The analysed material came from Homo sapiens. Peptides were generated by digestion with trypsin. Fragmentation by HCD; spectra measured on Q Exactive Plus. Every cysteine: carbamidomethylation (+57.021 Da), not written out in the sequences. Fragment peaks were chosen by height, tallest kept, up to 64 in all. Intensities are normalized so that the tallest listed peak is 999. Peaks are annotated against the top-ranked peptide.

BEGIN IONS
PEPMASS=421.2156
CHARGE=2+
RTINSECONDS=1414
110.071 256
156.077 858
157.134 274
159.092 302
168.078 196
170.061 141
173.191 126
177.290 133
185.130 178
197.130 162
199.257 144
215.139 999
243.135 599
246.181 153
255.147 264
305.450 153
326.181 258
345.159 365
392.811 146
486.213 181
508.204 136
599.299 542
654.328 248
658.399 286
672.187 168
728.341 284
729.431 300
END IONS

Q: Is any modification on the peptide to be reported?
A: No, there is none to report.

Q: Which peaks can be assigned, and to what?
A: 156.08 y1 | 255.15 y2 | 326.18 y3 | 486.21 y4 | 599.30 y5 | 728.34 y6 | 243.14 b2 | 215.14 a2 | 345.16 internal LCA | 110.07 H immonium

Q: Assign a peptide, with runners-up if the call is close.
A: LELCAVH
Chance of being right: 99%